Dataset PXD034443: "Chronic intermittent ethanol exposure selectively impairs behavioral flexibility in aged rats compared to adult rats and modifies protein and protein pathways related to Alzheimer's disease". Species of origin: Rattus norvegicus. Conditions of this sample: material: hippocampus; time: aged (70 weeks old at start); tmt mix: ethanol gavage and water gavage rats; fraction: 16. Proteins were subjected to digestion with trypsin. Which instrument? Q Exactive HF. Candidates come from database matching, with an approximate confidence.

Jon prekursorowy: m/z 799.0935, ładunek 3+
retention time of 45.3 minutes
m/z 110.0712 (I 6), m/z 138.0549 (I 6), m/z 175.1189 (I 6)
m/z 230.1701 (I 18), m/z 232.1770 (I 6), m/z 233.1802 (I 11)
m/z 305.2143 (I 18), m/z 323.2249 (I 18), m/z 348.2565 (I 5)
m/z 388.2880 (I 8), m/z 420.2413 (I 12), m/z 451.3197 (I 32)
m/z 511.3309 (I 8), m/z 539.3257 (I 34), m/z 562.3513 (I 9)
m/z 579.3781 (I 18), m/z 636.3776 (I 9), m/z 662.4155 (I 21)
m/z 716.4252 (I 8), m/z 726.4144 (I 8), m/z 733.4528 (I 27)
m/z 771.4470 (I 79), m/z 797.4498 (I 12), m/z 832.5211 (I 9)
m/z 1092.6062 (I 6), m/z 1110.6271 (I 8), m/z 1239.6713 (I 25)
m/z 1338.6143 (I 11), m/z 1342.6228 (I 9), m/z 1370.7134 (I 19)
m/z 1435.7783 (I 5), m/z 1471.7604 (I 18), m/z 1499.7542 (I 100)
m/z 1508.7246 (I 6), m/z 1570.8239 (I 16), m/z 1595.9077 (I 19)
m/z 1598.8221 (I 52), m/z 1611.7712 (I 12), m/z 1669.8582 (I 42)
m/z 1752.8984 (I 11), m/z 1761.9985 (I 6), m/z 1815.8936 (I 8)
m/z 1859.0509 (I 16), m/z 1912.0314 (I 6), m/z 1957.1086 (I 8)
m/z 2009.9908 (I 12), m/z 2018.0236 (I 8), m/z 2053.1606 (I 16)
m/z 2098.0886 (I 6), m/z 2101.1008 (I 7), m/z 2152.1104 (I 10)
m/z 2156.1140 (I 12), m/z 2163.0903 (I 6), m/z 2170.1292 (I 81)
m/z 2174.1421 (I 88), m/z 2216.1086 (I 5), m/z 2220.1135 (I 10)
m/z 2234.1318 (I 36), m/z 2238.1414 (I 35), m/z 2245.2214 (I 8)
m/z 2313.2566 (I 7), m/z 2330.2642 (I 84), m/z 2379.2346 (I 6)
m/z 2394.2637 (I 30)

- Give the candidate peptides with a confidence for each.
  1. [TMTpro]-DK[TMTpro]EEEMEVAM[Oxidation]QK[TMTpro] | near certain, 99%

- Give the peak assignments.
  305.2143 [tag ion]; 420.2413 [b1]; 451.3197 [y1]; 562.3513 [y2-NH3]; 579.3781 [y2]; 662.4155 [y3-CH4SO]; 726.4144 [y3]; 733.4528 [y4-CH4SO]; 797.4498 [y4]; 832.5211 [y5-CH4SO]; 1092.6062 [y7-CH4SO]; 1110.6271 [b4]; 1239.6713 [b5]; 1370.7134 [b6]; 1471.7604 [a7]; 1499.7542 [b7]; 1570.8239 [a8]; 1598.8221 [b8]; 1669.8582 [b9]; 1752.8984 [b10-CH4SO]; 1912.0314 [y11-CH4SO]

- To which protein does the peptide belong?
  Serine/threonine-protein kinase MRCK beta (Cdc42bpb, Q7TT49), residues 600 to 611.

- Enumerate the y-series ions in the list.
  y1, y2, y3 and y4.

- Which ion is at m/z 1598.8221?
  mz=1598.8221; ion=b8; description=the first 8 residues (DKEEEMEV), charge 1+

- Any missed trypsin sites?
  The number of missed sites is 1: after K2.